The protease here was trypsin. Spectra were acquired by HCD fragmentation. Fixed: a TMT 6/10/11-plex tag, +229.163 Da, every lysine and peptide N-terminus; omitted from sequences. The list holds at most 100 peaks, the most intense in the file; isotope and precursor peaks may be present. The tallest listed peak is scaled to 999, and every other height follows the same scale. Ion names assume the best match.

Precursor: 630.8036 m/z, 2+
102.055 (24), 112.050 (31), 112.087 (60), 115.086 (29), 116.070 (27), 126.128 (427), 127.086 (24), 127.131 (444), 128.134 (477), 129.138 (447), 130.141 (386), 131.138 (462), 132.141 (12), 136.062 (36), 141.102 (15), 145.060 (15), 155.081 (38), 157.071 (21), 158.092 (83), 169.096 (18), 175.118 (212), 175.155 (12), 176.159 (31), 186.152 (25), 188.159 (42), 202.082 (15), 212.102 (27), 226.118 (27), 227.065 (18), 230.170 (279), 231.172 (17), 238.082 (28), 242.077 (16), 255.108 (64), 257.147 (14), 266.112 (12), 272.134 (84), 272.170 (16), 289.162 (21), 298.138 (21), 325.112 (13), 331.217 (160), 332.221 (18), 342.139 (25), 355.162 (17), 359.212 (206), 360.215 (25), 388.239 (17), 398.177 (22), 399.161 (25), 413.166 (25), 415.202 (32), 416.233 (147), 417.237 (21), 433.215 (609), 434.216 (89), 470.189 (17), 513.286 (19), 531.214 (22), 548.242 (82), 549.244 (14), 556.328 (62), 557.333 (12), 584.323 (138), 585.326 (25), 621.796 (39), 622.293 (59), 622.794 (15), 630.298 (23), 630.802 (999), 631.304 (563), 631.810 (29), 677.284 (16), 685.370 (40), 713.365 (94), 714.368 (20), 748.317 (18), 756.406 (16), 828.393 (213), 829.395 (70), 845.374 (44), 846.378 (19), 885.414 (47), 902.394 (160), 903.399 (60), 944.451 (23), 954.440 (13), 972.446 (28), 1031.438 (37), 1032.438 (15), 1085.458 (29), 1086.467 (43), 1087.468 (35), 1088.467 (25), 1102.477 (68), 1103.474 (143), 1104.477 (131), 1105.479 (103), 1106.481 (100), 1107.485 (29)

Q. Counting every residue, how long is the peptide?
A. A total of 10 residues.

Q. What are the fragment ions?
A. 175.118 y1 +R, 289.162 y2 +N, 433.215 y4 +GS, 548.242 y5 +D, 677.284 y6 +E, 748.317 y7 +A, 845.374 y8 +P, 902.394 y9 +G, 359.212 b1 +E, 416.233 b2 +G, 513.286 b3 +P, 584.323 b4 +A, 713.365 b5 +E, 828.393 b6 +D, 885.414 b7 +G, 972.446 b8 +S, 158.092 y1-NH3, 272.134 y2-NH3, 415.202 y4-H2O, 531.214 y5-NH3, 266.112 y5-NH3^2, 954.440 b8-H2O, 331.217 a1, 388.239 a2, 556.328 a4, 685.370 a5, 944.451 a8, 621.796 parent-H2O^2, 622.293 parent-NH3^2, 630.802 parent^2, 127.086 int. GP-CO, 141.102 int. PA-CO, 145.060 int. GS, 155.081 int. GP, 169.096 int. PA, 202.082 int. SN, 226.118 int. GPA, 298.138 int. PAE, 355.162 int. GPAE, 413.166 int. PAED, 470.189 int. PAEDG, 102.055 Imm-E, 112.087 Imm-R-NH3, 230.170 cleaved tag, 126.128 reporter, 127.131 reporter, 128.134 reporter, 129.138 reporter, 130.141 reporter, 131.138 reporter, 132.141 reporter+i, 231.172 cleaved tag+i, 332.221 a1+i, 360.215 b1+i, 417.237 b2+i, 434.216 y4+i, 549.244 y5+i, 557.333 a4+i, 585.326 b4+i, 622.794 parent-NH3^2+i, 631.304 parent^2+i, 631.810 parent^2+2i, 714.368 b5+i, 829.395 b6+i, 846.378 y8+i, 903.399 y9+i

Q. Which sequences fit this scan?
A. EGPAEDGSNR
ID confidence: 0.90

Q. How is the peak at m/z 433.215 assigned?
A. m/z 433.215: y4, the last 4 residues (GSNR), charge 1+.

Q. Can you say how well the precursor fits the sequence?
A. Referenced to the computed m/z of 630.8045, the error is -1.5 ppm.

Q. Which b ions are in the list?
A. b1, b2, b3, b4, b5, b6, b7 and b8.